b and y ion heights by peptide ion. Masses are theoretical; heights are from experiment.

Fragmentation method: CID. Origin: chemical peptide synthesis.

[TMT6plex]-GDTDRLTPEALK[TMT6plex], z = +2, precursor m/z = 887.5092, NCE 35
287.192 (1.0) "b1" / 376.276 (23.0) "y1" / 402.219 (9.0) "b2" / 489.360 (11.0) "y2" / 494.767 (2.0) "b7^2" / 503.266 (2.0) "b3" /
543.293 (2.0) "b8^2" / 560.397 (30.0) "y3" / 578.866 (63.0) "y8^2" / 607.814 (6.0) "b9^2" / 618.293 (34.0) "b4" / 636.380 (4.0) "y9^2" /
643.333 (7.0) "b10^2" / 686.904 (100.0) "y10^2" / 689.440 (4.0) "y4" / 699.875 (9.0) "b11^2" / 744.417 (7.0) "y11^2" / 774.394 (9.0) "b5" /
786.492 (43.0) "y5" / 988.526 (11.0) "b7" / 1000.624 (14.0) "y7" / 1156.725 (31.0) "y8" / 1214.621 (26.0) "b9" / 1271.752 (1.0) "y9" /
1285.659 (8.0) "b10" / 1372.800 (9.0) "y10" / 1398.743 (18.0) "b11"

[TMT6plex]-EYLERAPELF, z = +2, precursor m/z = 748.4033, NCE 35
279.170 (2.0) "y2" / 359.213 (13.0) "b1" / 460.756 (24.0) "b5^2" / 487.769 (8.0) "y8^2" / 496.274 (8.0) "b6^2" / 505.266 (8.0) "y4" /
522.276 (14.0) "b2" / 544.801 (7.0) "b7^2" / 569.301 (2.0) "y9^2" / 576.303 (4.0) "y5" / 609.322 (100.0) "b8^2" / 635.360 (16.0) "b3" /
665.864 (51.0) "b9^2" / 732.404 (19.0) "y6" / 764.403 (18.0) "b4" / 861.446 (7.0) "y7" / 920.504 (8.0) "b5" / 974.531 (36.0) "y8" /
991.541 (6.0) "b6" / 1137.594 (23.0) "y9" / 1217.636 (4.0) "b8" / 1330.720 (1.0) "b9"

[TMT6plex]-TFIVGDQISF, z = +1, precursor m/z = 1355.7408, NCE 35
478.286 (13.0) "b2" / 591.370 (29.0) "b3" / 690.439 (32.0) "b4" / 747.460 (8.0) "b5" / 765.378 (3.0) "y7" / 862.487 (100.0) "b6" /
878.462 (2.0) "y8" / 990.546 (64.0) "b7" / 1025.530 (2.0) "y9" / 1103.630 (82.0) "b8" / 1190.662 (47.0) "b9"

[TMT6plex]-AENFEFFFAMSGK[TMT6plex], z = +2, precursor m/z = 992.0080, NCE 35
301.207 (21.6) "b1" / 376.276 (62.7) "y1" / 430.250 (29.4) "b2" / 433.297 (27.4) "y2" / 520.329 (49.0) "y3" / 544.293 (37.3) "b3" /
651.370 (47.1) "y4" / 691.361 (41.2) "b4" / 720.365 (5.9) "y10^2" / 722.407 (98.0) "y5" / 777.387 (5.9) "y11^2" / 820.404 (100.0) "b5" /
841.908 (19.6) "y12^2" / 869.475 (90.2) "y6" / 967.472 (74.5) "b6" / 1016.544 (60.8) "y7" / 1114.541 (68.6) "b7" / 1163.612 (66.7) "y8" /
1261.609 (52.9) "b8" / 1292.655 (37.3) "y9" / 1332.646 (56.9) "b9" / 1439.723 (19.6) "y10" / 1463.687 (29.4) "b10" / 1550.719 (9.8) "b11" /
1553.766 (25.5) "y11" / 1607.740 (11.8) "b12" / 1682.809 (29.4) "y12"

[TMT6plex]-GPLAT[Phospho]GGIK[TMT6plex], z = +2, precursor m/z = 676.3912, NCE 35
287.192 (10.0) "b1" / 376.276 (29.0) "y1" / 384.244 (1.0) "b2" / 484.773 (5.0) "y7^2" / 489.360 (7.0) "y2" / 497.328 (12.0) "b3" /
533.299 (3.0) "y8^2" / 546.381 (6.0) "y3" / 568.366 (22.0) "b4" / 603.403 (100.0) "y4" / 749.380 (4.0) "b5" / 784.417 (5.0) "y5" /
806.401 (2.0) "b6" / 855.454 (3.0) "y6" / 863.423 (4.0) "b7" / 968.538 (4.0) "y7" / 976.507 (13.0) "b8" / 1065.591 (6.0) "y8"

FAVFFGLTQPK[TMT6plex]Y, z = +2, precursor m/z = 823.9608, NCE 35
318.181 (1.0) "b3" / 465.250 (3.0) "b4" / 539.339 (2.0) "y2" / 591.840 (2.0) "y8^2" / 612.318 (8.0) "b5" / 636.392 (100.0) "y3" /
665.374 (7.0) "y9^2" / 669.340 (10.0) "b6" / 714.908 (3.0) "y10^2" / 733.424 (11.0) "b11^2" / 750.427 (3.0) "y11^2" / 764.450 (24.0) "y4" /
782.424 (16.0) "b7" / 865.498 (32.0) "y5" / 883.471 (11.0) "b8" / 978.582 (4.0) "y6" / 1011.530 (47.0) "b9" / 1035.604 (18.0) "y7" /
1182.672 (6.0) "y8" / 1329.740 (2.0) "y9"

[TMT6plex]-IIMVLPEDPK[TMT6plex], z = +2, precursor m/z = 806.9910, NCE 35
343.254 (6.0) "b1" / 376.276 (6.0) "y1" / 456.338 (10.0) "b2" / 473.328 (100.0) "y2" / 587.379 (12.0) "b3" / 588.355 (4.0) "y3" /
686.447 (29.0) "b4" / 717.398 (5.0) "y4" / 799.531 (34.0) "b5" / 814.451 (7.0) "y5" / 927.535 (9.0) "y6" / 1025.627 (3.0) "b7" /
1026.603 (5.0) "y7" / 1140.654 (82.0) "b8" / 1157.644 (5.0) "y8" / 1270.728 (5.0) "y9"

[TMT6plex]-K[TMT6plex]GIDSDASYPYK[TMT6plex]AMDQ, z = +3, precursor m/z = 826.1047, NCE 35
379.270 (4.4) "b3^2" / 436.784 (46.7) "b4^2" / 480.300 (2.2) "b5^2" / 537.813 (100.0) "b6^2" / 541.281 (26.7) "y7^2" / 573.332 (20.0) "b7^2" /
616.848 (64.5) "b8^2" / 622.813 (4.4) "y8^2" / 666.329 (2.2) "y9^2" / 698.380 (75.5) "b9^2" / 746.906 (4.4) "b10^2" / 757.534 (2.2) "b3" /
759.361 (2.2) "y11^2" / 872.561 (6.7) "b4" / 984.502 (6.7) "y6" / 1007.067 (15.6) "b12^2" / 1042.585 (8.9) "b13^2" / 1074.620 (6.7) "b6" /
1081.555 (75.5) "y7" / 1108.105 (8.9) "b14^2" / 1145.657 (4.4) "b7" / 1165.619 (11.1) "b15^2" / 1232.689 (6.7) "b8" / 1244.618 (6.7) "y8" /
1331.650 (4.4) "y9" / 1395.752 (8.9) "b9" / 1402.687 (8.9) "y10" / 1604.746 (6.7) "y12"

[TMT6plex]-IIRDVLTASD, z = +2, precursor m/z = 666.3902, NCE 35
221.077 (3.5) "y2" / 343.254 (12.3) "b1" / 413.771 (7.0) "b5^2" / 456.338 (10.5) "b2" / 470.313 (12.3) "b6^2" / 520.837 (12.3) "b7^2" /
556.355 (45.6) "b8^2" / 599.871 (100.0) "b9^2" / 605.314 (7.0) "y6" / 612.439 (7.0) "b3" / 727.466 (14.0) "b4" / 826.535 (7.0) "b5" /
876.442 (3.5) "y8" / 939.619 (10.5) "b6" / 989.526 (22.8) "y9" / 1040.667 (5.3) "b7" / 1111.704 (5.3) "b8"

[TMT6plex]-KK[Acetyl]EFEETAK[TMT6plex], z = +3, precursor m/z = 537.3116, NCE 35
224.160 (1.0) "y2^2" / 329.210 (4.0) "b3^2" / 358.265 (3.0) "b1" / 376.276 (48.0) "y1" / 402.744 (13.0) "b4^2" / 403.727 (3.0) "y5^2" /
447.313 (50.0) "y2" / 467.266 (24.0) "b5^2" / 477.261 (2.0) "y6^2" / 528.371 (30.0) "b2" / 531.787 (100.0) "b6^2" / 548.361 (52.0) "y3" /
582.311 (28.0) "b7^2" / 617.829 (14.0) "b8^2" / 626.835 (2.0) "y8^2" / 657.413 (10.0) "b3" / 677.403 (32.0) "y4" / 804.482 (4.0) "b4" /
806.446 (7.0) "y5" / 933.524 (3.0) "b5" / 953.514 (1.0) "y6" / 1062.567 (1.0) "b6"

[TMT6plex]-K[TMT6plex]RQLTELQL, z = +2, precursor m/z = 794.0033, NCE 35
373.245 (1.0) "y3" / 492.840 (3.0) "b4^2" / 502.287 (1.0) "y4" / 543.363 (6.0) "b5^2" / 587.428 (7.0) "b1" / 607.885 (63.0) "b6^2" /
664.427 (46.0) "b7^2" / 716.419 (16.0) "y6" / 728.456 (100.0) "b8^2" / 743.529 (5.0) "b2" / 871.588 (1.0) "b3" / 984.672 (2.0) "b4" /
1000.579 (5.0) "y8" / 1085.719 (1.0) "b5" / 1214.762 (5.0) "b6" / 1327.846 (5.0) "b7"

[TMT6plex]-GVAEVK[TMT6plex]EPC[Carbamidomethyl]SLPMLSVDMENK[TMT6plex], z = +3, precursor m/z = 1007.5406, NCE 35
287.192 (1.0) "b1" / 376.276 (9.0) "y1" / 386.260 (7.0) "b2" / 457.297 (6.0) "b3" / 482.752 (1.0) "y6^2" / 490.319 (18.0) "y2" /
521.837 (13.0) "b6^2" / 586.340 (53.0) "b4" / 619.361 (11.0) "y3" / 634.884 (4.0) "b8^2" / 685.408 (10.0) "b5" / 696.857 (8.0) "y10^2" /
714.900 (22.0) "b9^2" / 750.402 (63.0) "y4" / 753.399 (2.0) "y11^2" / 758.416 (68.0) "b10^2" / 796.915 (2.0) "y12^2" / 814.958 (89.0) "b11^2" /
863.484 (12.0) "b12^2" / 865.429 (37.0) "y5" / 876.930 (2.0) "y13^2" / 925.457 (7.0) "y14^2" / 929.004 (35.0) "b13^2" / 964.497 (19.0) "y6" /
985.546 (45.0) "b14^2" / 989.978 (7.0) "y15^2" / 1029.062 (15.0) "b15^2" / 1042.666 (7.0) "b6" / 1051.529 (38.0) "y7" / 1078.597 (3.0) "b16^2" /
1136.110 (57.0) "b17^2" / 1164.613 (14.0) "y8" / 1168.607 (12.0) "y16^2" / 1171.709 (22.0) "b7" / 1201.630 (8.0) "b18^2" / 1218.141 (7.0) "y17^2" /
1266.152 (7.0) "b19^2" / 1268.761 (1.0) "b8" / 1282.662 (5.0) "y18^2" / 1295.654 (6.0) "y9" / 1318.181 (8.0) "y19^2" / 1323.173 (12.0) "b20^2" /
1367.715 (3.0) "y20^2" / 1392.706 (100.0) "y10" / 1428.792 (2.0) "b9" / 1505.791 (7.0) "y11" / 1515.824 (3.0) "b10" / 1592.823 (4.0) "y12" /
1628.908 (16.0) "b11" / 1849.906 (10.0) "y14" / 1857.001 (3.0) "b13" / 1978.948 (2.0) "y15"